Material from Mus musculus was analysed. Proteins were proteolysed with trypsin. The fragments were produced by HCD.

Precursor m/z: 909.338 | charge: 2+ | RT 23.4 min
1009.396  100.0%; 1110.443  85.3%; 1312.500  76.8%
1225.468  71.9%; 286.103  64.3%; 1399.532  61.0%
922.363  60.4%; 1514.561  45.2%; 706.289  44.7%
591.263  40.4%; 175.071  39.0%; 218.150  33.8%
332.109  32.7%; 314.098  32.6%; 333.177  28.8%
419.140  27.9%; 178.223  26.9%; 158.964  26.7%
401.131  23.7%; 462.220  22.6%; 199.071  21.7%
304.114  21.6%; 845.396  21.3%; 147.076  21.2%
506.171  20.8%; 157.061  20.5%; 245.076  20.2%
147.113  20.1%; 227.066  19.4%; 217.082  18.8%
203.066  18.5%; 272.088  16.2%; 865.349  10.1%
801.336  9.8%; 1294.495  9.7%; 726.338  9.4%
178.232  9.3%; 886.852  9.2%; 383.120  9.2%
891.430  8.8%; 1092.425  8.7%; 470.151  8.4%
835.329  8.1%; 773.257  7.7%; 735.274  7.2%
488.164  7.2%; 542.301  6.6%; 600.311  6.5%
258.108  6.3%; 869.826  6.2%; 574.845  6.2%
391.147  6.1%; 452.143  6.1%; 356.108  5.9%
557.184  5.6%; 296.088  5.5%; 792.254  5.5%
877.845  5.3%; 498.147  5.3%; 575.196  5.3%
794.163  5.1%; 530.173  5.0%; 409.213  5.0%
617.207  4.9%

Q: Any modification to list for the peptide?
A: No modification to report.

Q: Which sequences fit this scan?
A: SSEDSSDTSSEDEEDAK
Confidence: 99%

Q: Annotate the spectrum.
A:
1009.396,y9
1110.443,y10
1312.500,y12
1225.468,y11
286.103,b3-H2O
1399.532,y13
922.363,y8
1514.561,y14
706.289,y6
591.263,y5
175.071,b2
218.150,y2
332.109,internal SED
314.098,internal SED-H2O
333.177,y3
419.140,b4
401.131,b4-H2O
462.220,y4
199.071,internal SE-H2O
304.114,b3
147.076,a2
506.171,b5
157.061,b2-H2O
245.076,internal ED
147.113,y1
227.066,internal ED-H2O
217.082,internal SE
203.066,internal DS
1294.495,y12-H2O
1092.425,y10-H2O
835.329,y7
488.164,b5-H2O
391.147,a4
575.196,b6-H2O